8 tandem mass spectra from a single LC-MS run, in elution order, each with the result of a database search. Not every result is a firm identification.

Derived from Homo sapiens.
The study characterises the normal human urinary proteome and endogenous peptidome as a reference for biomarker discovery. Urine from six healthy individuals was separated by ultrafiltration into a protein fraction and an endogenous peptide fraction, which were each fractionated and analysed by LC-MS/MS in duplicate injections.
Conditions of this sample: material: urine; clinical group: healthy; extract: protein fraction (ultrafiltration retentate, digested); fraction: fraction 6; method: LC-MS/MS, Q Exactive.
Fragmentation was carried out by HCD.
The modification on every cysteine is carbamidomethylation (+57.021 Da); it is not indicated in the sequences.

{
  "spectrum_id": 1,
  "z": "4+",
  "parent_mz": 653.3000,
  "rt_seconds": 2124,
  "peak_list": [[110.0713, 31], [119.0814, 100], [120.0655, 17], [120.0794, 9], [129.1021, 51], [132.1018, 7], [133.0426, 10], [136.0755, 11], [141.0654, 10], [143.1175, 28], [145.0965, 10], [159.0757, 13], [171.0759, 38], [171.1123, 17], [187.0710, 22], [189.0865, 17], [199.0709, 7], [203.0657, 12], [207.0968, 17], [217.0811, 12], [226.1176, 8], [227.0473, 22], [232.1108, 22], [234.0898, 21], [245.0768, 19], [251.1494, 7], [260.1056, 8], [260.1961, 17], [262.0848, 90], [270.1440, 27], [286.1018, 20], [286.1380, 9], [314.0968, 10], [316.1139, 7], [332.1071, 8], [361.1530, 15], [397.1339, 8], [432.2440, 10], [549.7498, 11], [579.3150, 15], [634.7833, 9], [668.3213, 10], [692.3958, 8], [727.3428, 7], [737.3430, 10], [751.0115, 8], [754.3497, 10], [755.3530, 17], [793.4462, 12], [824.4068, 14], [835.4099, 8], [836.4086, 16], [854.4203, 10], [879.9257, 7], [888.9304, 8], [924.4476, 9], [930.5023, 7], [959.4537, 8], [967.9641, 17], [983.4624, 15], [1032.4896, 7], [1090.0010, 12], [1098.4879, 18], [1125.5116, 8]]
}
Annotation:
132.1018 → y1 +L
260.1961 → y2 +K
432.2440 → y4 +GD
579.3150 → y5 +F
692.3958 → y6 +L
793.4462 → y7 +T
930.5023 → y8 +H
824.4068 → y14²⁺
888.9304 → y15²⁺ +E
924.4476 → y16²⁺ +A
967.9641 → y17²⁺ +S
1032.4896 → y18²⁺ +E
1090.0010 → y19²⁺ +D
1125.5116 → y20²⁺ +A
262.0848 → b2 +TC
361.1530 → b3 +V
879.9257 → y15-H2O²⁺
959.4537 → y17-NH3²⁺
234.0898 → a2
286.1380 → internal VAD
314.0968 → internal DES-H2O
316.1139 → internal ADE
332.1071 → internal DES
110.0713 → immonium H
120.0794 → immonium F
133.0426 → immonium C(cam)
Candidates, best first:
  TCVADESAENCDKSLHTLFGDKL, 99%
Formula: C108H172N30O41S2
Monoisotopic mass: 2609.1738 Da
Protein's organism: Homo sapiens

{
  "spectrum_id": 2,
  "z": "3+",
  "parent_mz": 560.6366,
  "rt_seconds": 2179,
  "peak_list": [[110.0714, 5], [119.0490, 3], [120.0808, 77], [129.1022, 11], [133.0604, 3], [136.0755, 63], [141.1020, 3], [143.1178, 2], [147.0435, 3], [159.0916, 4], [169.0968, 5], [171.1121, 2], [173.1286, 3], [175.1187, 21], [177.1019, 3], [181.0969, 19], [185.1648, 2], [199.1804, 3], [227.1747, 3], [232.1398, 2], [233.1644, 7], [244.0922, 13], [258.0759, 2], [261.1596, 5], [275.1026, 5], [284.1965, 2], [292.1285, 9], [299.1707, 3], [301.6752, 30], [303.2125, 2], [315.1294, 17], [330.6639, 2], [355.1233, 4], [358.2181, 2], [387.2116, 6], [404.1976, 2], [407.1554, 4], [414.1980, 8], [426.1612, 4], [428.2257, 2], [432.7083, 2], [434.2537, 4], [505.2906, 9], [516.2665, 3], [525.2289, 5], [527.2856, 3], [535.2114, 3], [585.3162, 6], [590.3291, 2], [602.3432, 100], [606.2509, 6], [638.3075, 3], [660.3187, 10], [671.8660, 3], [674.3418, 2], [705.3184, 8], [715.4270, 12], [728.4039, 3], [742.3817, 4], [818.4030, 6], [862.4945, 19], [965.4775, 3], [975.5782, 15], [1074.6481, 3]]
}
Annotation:
175.1187 → y1 +R
303.2125 → y2 +K
434.2537 → y3 +M
505.2906 → y4 +A
602.3432 → y5 +P
301.6752 → y5²⁺
715.4270 → y6 +I
358.2181 → y6²⁺
862.4945 → y7 +F
975.5782 → y8 +L
1074.6481 → y9 +V
292.1285 → b2 +YQ
407.1554 → b3 +D
535.2114 → b4 +Q
606.2509 → b5 +A
705.3184 → b6 +V
818.4030 → b7 +L
965.4775 → b8 +F
585.3162 → y5-NH3
275.1026 → b2-NH3
141.1020 → internal PA-CO
143.1178 → internal AV-CO
169.0968 → internal PA
171.1121 → internal AV
233.1644 → internal LF-CO
244.0922 → internal QD
261.1596 → internal LF
284.1965 → internal AVL
299.1707 → internal QAV
315.1294 → internal DQA
414.1980 → internal DQAV
120.0808 → immonium F
136.0755 → immonium Y
Candidates, best first:
  YQDQAVLFIPAMKR, 99%
Formula: C77H122N20O20S
Monoisotopic mass: 1678.8865 Da
Protein's organism: Homo sapiens

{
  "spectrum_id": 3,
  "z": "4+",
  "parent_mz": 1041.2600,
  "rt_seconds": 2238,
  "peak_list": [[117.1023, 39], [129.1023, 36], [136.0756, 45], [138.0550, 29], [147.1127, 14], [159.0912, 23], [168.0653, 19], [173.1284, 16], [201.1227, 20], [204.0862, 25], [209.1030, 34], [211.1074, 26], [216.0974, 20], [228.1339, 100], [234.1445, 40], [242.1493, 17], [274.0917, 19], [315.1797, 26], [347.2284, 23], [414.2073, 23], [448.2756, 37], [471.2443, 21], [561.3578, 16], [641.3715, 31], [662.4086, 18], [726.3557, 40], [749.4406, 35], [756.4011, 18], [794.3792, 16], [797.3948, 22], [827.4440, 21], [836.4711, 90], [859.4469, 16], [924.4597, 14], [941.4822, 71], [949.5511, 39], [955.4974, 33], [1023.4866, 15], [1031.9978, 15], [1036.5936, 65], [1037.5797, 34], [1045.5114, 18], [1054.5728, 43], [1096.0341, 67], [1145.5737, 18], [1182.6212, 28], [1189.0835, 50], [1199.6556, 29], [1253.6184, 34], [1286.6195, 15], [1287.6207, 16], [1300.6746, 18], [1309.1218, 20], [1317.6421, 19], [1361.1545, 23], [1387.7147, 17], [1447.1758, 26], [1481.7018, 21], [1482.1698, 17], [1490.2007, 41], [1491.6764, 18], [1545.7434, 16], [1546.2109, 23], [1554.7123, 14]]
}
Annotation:
147.1127 → y1 +K
234.1445 → y2 +S
347.2284 → y3 +L
448.2756 → y4 +T
561.3578 → y5 +L
662.4086 → y6 +T
749.4406 → y7 +S
836.4711 → y8 +S
949.5511 → y9 +L
1036.5936 → y10 +S
1199.6556 → y11 +Y
1300.6746 → y12 +T
1387.7147 → y13 +S
859.4469 → y16²⁺ +SKD
1045.5114 → y19²⁺ +EQD
1096.0341 → y20²⁺ +T
1145.5737 → y21²⁺ +V
1189.0835 → y22²⁺ +S
1253.6184 → y23²⁺ +E
1317.6421 → y24²⁺ +Q
1361.1545 → y25²⁺ +S
1490.2007 → y28²⁺ +SGN
228.1339 → b2 +VQ
414.2073 → b3 +W
641.3715 → b5 +KV
756.4011 → b6 +D
941.4822 → b8 +NA
471.2443 → b8²⁺
1054.5728 → b9 +L
1182.6212 → b10 +Q
1481.7018 → b27²⁺
129.1023 → y1-H2O
1309.1218 → y24-NH3²⁺
211.1074 → b2-NH3
924.4597 → b8-NH3
1554.7123 → b28-NH3²⁺
173.1284 → internal VT-CO
201.1227 → internal VT
216.0974 → internal QS
242.1493 → internal LQ
315.1797 → internal WK
136.0756 → immonium Y
159.0912 → immonium W
Candidates, best first:
  VQWKVDNALQSGNSQESVTEQDSKDSTYSLSSTLTLSK selected as M+1, 90%
Formula: C175H282N48O69
Monoisotopic mass: 4160.0033 Da

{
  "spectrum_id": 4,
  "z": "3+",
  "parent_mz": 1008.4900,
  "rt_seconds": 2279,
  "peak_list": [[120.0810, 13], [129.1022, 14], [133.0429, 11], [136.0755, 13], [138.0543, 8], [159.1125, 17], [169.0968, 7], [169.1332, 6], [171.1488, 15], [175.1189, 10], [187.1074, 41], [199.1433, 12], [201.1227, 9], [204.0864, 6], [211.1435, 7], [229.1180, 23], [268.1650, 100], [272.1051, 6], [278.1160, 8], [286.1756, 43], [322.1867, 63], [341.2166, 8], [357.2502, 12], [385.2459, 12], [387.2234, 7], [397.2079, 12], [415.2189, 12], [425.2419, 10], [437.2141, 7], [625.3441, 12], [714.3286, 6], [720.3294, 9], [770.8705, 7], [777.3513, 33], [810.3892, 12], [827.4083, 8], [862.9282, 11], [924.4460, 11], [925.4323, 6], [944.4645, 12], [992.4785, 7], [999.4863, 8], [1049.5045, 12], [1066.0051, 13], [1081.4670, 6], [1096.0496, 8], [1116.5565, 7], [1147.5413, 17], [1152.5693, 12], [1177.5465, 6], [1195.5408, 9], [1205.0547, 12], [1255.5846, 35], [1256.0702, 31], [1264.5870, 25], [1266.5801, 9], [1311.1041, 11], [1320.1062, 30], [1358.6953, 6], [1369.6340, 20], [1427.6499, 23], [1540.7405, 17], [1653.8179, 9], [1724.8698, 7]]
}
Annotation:
175.1189 → y1 +R
322.1867 → y2 +F
437.2141 → y3 +D
720.3294 → y6 +PGE
777.3513 → y7 +G
992.4785 → y9 +SK
1049.5045 → y10 +G
1177.5465 → y11 +Q
1264.5870 → y12 +S
1427.6499 → y13 +Y
714.3286 → y13²⁺
1540.7405 → y14 +L
770.8705 → y14²⁺
1653.8179 → y15 +L
827.4083 → y15²⁺
1724.8698 → y16 +A
862.9282 → y16²⁺
944.4645 → y17²⁺ +Y
1066.0051 → y19²⁺ +DQ
1147.5413 → y20²⁺ +Y
1205.0547 → y21²⁺ +D
1255.5846 → y22²⁺ +T
1320.1062 → y23²⁺ +E
1369.6340 → y24²⁺ +V
187.1074 → b2 +VS
286.1756 → b3 +V
385.2459 → b4 +V
1152.5693 → b21²⁺
999.4863 → y18-H2O²⁺
1311.1041 → y23-H2O²⁺
169.0968 → b2-H2O
268.1650 → b3-H2O
159.1125 → a2
357.2502 → a4
171.1488 → internal VV-CO
199.1433 → internal VV
201.1227 → internal VE-CO
229.1180 → internal VE
415.2189 → internal SVVE
120.0810 → immonium F
136.0755 → immonium Y
Candidates, best first:
  VSVVETDYDQYALLYSQGSKGPGEDFR, 90%
Formula: C134H199N33O47
Monoisotopic mass: 3022.4196 Da
Protein's organism: Homo sapiens

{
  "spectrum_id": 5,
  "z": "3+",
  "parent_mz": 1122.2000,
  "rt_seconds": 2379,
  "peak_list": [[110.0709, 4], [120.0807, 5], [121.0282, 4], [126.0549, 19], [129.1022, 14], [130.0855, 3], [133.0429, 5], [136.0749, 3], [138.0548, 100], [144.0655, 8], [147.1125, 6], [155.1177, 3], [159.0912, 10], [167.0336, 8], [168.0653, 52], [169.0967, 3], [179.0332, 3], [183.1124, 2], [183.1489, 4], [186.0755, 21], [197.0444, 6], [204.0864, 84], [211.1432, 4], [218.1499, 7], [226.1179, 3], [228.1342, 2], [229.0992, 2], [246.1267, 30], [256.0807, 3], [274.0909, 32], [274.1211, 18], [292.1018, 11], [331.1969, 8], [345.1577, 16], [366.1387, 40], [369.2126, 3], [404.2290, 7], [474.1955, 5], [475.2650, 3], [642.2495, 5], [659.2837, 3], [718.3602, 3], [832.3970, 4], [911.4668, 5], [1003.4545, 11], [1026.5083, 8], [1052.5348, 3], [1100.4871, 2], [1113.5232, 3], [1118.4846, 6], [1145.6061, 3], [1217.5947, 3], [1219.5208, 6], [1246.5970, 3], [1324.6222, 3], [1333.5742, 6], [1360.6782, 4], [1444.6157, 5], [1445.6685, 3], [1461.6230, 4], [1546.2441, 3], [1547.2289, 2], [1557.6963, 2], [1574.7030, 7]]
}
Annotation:
147.1125 → y1 +K
218.1499 → y2 +A
404.2290 → y3 +W
475.2650 → y4 +A
718.3602 → y6 +NE
832.3970 → y7 +N
1003.4545 → y9 +GN
1118.4846 → y10 +D
1219.5208 → y11 +T
1333.5742 → y12 +N
1461.6230 → y13 +Q
1574.7030 → y14 +L
1217.5947 → y22²⁺
274.1211 → b2 +CL
345.1577 → b3 +A
474.1955 → b4 +E
659.2837 → b6 +NA
129.1022 → y1-H2O
130.0855 → y1-NH3
1100.4871 → y10-H2O
1444.6157 → y13-NH3
1557.6963 → y14-NH3
642.2495 → b6-NH3
133.0429 → a1
246.1267 → a2
120.0807 → immonium F
159.0912 → immonium W
Candidates, best first:
  CLAENAGDVAFVKDVTVLQNTDGNNNEAWAK selected as M+1, 80%
  CLAEN[+0.9840]AGDVAFVKDVTVLQNTDGNNNEAWAK, 10%
Protein's organism: Homo sapiens

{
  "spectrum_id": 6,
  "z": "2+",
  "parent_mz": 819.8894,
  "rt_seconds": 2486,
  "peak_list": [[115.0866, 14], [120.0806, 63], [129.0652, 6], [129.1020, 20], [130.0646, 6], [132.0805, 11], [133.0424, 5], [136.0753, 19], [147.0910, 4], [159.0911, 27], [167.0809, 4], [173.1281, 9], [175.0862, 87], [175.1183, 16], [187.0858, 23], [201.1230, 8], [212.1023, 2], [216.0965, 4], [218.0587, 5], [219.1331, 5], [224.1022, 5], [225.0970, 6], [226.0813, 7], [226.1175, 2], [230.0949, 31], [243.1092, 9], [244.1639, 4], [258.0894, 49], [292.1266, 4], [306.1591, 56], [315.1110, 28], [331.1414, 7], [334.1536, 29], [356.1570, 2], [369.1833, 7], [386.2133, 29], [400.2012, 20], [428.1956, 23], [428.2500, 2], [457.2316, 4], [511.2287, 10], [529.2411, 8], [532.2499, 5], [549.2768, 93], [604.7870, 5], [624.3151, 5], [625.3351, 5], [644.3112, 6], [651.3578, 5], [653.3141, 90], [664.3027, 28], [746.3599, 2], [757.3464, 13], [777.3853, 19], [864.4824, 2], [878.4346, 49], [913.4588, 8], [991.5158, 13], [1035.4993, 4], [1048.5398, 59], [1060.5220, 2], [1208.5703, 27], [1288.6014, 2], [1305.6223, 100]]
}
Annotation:
175.1183 → y1 +R
386.2133 → y3 +PN
549.2768 → y4 +Y
664.3027 → y5 +D
777.3853 → y6 +I
878.4346 → y7 +T
991.5158 → y8 +L
1048.5398 → y9 +G
1208.5703 → y10 +C
604.7870 → y10²⁺
1305.6223 → y11 +P
653.3141 → y11²⁺
746.3599 → y12²⁺ +W
334.1536 → b2 +FW
369.1833 → y3-NH3
532.2499 → y4-NH3
1288.6014 → y11-NH3
644.3112 → y11-H2O²⁺
306.1591 → a2
212.1023 → internal PN
218.0587 → internal CG
230.0949 → internal PC-CO
258.0894 → internal PC
315.1110 → internal PCG
331.1414 → internal CGL
428.1956 → internal PCGL
529.2411 → internal PCGLT
120.0806 → immonium F
133.0424 → immonium C(cam)
136.0753 → immonium Y
159.0911 → immonium W
Candidates, best first:
  FWPCGLTIDYPNR, 99%
Formula: C76H107N19O20S
Monoisotopic mass: 1637.7660 Da
Protein's organism: Homo sapiens

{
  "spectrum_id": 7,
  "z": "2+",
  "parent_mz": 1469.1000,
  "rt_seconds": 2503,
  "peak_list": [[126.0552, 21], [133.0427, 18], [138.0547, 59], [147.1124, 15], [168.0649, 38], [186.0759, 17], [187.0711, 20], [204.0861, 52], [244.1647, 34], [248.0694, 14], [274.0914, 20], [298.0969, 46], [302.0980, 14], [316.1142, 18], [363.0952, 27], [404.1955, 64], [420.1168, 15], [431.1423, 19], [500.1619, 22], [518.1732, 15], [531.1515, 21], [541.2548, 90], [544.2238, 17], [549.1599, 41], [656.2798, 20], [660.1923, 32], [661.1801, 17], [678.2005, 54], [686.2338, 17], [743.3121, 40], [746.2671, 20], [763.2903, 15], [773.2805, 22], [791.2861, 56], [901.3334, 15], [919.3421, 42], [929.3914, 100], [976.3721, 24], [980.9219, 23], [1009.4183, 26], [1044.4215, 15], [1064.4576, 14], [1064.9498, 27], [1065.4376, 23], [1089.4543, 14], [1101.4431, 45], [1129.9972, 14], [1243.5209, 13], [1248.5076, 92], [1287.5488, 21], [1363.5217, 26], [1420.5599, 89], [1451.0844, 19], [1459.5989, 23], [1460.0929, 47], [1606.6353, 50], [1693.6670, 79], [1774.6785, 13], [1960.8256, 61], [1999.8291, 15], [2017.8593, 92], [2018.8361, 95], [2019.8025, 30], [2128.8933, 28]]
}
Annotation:
147.1124 → y1 +K
244.1647 → y2 +P
404.1955 → y3 +C
541.2548 → y4 +H
656.2798 → y5 +D
743.3121 → y6 +S
929.3914 → y7 +W
1044.4215 → y8 +D
1101.4431 → y9 +G
1248.5076 → y10 +F
1363.5217 → y11 +D
1420.5599 → y12 +G
1606.6353 → y13 +W
1693.6670 → y14 +S
1960.8256 → y17 +PGL
980.9219 → y17²⁺
2017.8593 → y18 +G
1009.4183 → y18²⁺
1129.9972 → y20²⁺ +LQ
1287.5488 → y23²⁺ +GEE
248.0694 → b2 +CS
363.0952 → b3 +D
420.1168 → b4 +G
549.1599 → b5 +E
678.2005 → b6 +E
791.2861 → b7 +L
919.3421 → b8 +Q
976.3721 → b9 +G
1243.5209 → b12 +PGL
1999.8291 → y18-H2O
2128.8933 → y19-NH3
1064.4576 → y19-H2O²⁺
1064.9498 → y19-NH3²⁺
531.1515 → b5-H2O
660.1923 → b6-H2O
773.2805 → b7-H2O
901.3334 → b8-H2O
133.0427 → a1
763.2903 → a7
1459.5989 → parent-H2O²⁺
1460.0929 → parent-NH3²⁺
187.0711 → internal GE
298.0969 → internal HC
302.0980 → internal DGE
316.1142 → internal GEE
431.1423 → internal DGEE
Candidates, best first:
  CSDGEELQGPGLSWGDFGDWSDHCPK selected as M+1, 90%
Formula: C125H174N34O45S2
Monoisotopic mass: 2935.1814 Da
Protein's organism: Homo sapiens

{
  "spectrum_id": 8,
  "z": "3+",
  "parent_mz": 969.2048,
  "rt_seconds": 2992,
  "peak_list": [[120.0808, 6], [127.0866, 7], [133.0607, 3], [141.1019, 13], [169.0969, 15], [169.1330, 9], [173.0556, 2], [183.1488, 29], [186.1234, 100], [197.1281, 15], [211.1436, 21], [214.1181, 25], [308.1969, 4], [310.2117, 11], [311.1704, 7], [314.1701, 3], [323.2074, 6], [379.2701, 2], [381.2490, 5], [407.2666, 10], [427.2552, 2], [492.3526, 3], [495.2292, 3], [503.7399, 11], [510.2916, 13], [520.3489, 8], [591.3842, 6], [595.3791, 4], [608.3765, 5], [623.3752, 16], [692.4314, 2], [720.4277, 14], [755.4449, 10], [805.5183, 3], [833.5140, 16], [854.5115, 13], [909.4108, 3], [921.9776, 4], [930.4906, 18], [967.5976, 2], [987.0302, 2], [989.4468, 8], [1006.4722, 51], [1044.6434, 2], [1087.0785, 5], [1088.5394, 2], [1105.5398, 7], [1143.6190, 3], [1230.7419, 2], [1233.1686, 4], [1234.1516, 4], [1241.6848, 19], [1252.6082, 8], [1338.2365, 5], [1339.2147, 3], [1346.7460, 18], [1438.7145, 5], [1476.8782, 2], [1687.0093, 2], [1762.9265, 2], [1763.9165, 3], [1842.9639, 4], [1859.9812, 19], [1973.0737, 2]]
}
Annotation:
133.0607 → y1 +N
909.4108 → y8
1006.4722 → y9 +P
503.7399 → y9²⁺
1105.5398 → y10 +V
1252.6082 → y11 +F
1438.7145 → y13 +SV
1762.9265 → y16 +PKV
1859.9812 → y17 +P
930.4906 → y17²⁺
1973.0737 → y18 +L
987.0302 → y18²⁺
1087.0785 → y20²⁺ +AE
1143.6190 → y21²⁺ +I
1241.6848 → y23²⁺ +PV
1346.7460 → y25²⁺ +PL
214.1181 → b2 +NV
311.1704 → b3 +P
173.0556 → y2-NH3
989.4468 → y9-NH3
495.2292 → y9-NH3²⁺
1842.9639 → y17-NH3
921.9776 → y17-NH3²⁺
1233.1686 → y23-NH3²⁺
1338.2365 → y25-NH3²⁺
186.1234 → a2
169.1330 → internal VP-CO
183.1488 → internal PL-CO
197.1281 → internal VP
211.1436 → internal PL
308.1969 → internal PLP
310.2117 → internal VPL
314.1701 → internal IAE
323.2074 → internal PPK
381.2490 → internal PVIA
407.2666 → internal VPLP
427.2552 → internal IAEL
510.2916 → internal PVIAE
520.3489 → internal PLPVI
591.3842 → internal PLPVIA
608.3765 → internal PPKVSV
623.3752 → internal PVIAEL
120.0808 → immonium F
1763.9165 → y16 isotope
Candidates, best first:
  NVPLPVIAELPPKVSVFVPPRDGFFGN, 99%
Formula: C139H213N33O35
Monoisotopic mass: 2904.5902 Da